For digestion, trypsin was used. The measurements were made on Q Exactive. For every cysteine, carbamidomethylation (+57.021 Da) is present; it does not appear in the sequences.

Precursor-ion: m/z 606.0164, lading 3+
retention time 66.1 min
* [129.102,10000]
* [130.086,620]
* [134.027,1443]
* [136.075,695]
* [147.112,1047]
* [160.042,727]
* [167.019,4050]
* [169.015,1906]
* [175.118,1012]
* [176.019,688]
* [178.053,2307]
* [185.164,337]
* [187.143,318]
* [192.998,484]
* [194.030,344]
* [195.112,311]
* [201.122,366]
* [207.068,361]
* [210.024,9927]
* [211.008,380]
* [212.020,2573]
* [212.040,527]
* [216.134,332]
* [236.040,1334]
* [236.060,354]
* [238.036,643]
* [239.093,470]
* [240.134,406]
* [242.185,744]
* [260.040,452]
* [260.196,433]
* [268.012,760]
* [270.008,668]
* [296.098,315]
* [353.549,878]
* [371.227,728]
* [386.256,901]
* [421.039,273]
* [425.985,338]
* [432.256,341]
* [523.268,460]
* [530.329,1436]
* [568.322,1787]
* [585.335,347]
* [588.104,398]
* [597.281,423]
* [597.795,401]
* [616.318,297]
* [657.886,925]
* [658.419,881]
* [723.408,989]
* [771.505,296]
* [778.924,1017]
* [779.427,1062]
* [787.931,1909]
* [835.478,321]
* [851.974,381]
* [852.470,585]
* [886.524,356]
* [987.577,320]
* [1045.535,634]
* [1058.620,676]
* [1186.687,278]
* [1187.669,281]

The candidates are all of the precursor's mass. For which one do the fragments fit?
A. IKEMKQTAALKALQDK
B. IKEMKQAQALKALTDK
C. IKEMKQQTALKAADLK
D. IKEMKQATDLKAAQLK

Option D.

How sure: near certain, 99%
Annotation: y_1-18 (129.102) | y_1-17 (130.086) | y_1 (147.112) | b_2 (242.185) | y_2 (260.196) | b_3 (371.227) | y_7^2 (386.256) | b_9^2 (523.268) | y_5 (530.329) | y_15^3 (568.322) | y_11-17^2 (585.335) | y_12^2 (657.886) | y_6 (658.419) | y_13^2 (723.408) | y_7 (771.505) | b_14^2 (778.924) | b_14^2 M+1 (779.427) | y_14^2 (787.931) | y_15^2 (851.974) | y_15^2 M+1 (852.470) | y_8 (886.524) | y_9 (987.577) | b_9 (1045.535) | y_10 (1058.620) | y_11 (1186.687)